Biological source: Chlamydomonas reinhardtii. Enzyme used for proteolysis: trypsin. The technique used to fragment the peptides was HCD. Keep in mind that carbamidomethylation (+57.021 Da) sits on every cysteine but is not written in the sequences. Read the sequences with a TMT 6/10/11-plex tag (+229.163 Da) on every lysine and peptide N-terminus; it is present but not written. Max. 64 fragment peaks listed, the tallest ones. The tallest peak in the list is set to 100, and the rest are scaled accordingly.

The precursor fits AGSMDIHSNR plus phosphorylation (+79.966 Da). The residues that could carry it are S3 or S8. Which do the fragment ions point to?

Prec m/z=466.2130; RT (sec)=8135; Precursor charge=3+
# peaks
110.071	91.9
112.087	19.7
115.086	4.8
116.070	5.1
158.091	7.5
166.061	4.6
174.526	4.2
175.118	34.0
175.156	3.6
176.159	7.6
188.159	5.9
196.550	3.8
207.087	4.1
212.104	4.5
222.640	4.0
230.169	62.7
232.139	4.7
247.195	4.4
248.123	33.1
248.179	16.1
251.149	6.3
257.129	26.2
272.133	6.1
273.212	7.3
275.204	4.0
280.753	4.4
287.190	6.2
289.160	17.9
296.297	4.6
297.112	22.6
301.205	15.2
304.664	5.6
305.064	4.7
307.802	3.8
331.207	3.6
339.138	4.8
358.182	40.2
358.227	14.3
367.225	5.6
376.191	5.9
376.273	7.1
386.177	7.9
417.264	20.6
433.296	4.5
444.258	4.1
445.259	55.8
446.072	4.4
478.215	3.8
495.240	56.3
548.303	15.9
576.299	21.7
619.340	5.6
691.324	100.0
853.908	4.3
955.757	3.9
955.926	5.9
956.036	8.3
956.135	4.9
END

y4 2+ at 297.112, b3 at 445.259 and b5 at 691.324 can be matched with the modification on S8, but not with it on S3. S8 is the modified position, so the peptide reads AGSMDIHS[Phospho]NR.

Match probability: 0.99
Labelled peaks: 110.071: immonium H | 112.087: immonium R-NH3 | 158.091: y1-NH3 | 175.118: y1 | 230.169: cleaved tag | 248.123: y4-H3PO4 2+ | 251.149: internal-IH | 272.133: y2-NH3 | 273.212: a1 | 289.160: y2 | 297.112: y4 2+ | 301.205: b1 | 304.664: y5-H3PO4 2+ | 305.064: internal-HS[Phospho] | 358.182: y3-H3PO4 | 358.227: b2 | 417.264: a3 | 445.259: b3 | 495.240: y4-H3PO4 | 548.303: a4 | 576.299: b4 | 691.324: b5